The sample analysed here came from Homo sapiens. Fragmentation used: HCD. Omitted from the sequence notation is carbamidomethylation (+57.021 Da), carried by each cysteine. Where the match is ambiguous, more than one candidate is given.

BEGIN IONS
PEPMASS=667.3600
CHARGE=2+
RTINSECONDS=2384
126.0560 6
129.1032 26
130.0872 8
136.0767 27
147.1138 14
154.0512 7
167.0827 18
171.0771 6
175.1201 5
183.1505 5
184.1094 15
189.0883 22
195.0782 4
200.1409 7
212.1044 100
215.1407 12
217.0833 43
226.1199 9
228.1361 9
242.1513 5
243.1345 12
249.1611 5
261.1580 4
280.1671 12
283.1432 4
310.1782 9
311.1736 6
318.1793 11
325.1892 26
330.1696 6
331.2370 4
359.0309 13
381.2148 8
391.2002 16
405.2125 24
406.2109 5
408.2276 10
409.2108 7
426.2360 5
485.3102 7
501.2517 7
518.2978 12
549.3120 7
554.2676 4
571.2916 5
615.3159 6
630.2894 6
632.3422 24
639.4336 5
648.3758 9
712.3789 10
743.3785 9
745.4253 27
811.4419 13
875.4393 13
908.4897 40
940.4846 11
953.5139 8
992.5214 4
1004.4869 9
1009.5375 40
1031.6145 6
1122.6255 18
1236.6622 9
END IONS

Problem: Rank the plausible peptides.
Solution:
* PNLTYLNLSGNK (90%)

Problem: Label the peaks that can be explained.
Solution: 129.1032 -> y1-H2O, 130.0872 -> y1-NH3, 136.0767 -> imm. Y, 147.1138 -> y1, 184.1094 -> a2, 195.0782 -> b2-NH3, 200.1409 -> int. NL-CO, 212.1044 -> b2, 215.1407 -> int. LT, 228.1361 -> int. NL, 261.1580 -> y2, 318.1793 -> y3, 325.1892 -> b3, 391.2002 -> int. YLN, 405.2125 -> y4, 408.2276 -> b4-H2O, 409.2108 -> b4-NH3, 426.2360 -> b4, 518.2978 -> y5, 571.2916 -> b5-H2O, 615.3159 -> y6-NH3, 632.3422 -> y6, 745.4253 -> y7, 908.4897 -> y8, 1009.5375 -> y9, 1122.6255 -> y10, 1236.6622 -> y11

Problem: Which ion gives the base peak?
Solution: m/z 212.1044 represents b2, namely the first 2 residues (PN), charge 1+.

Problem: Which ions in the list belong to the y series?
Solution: y1, y2, y3, y4, y5, y6, y7, y8, y9, y10 and y11.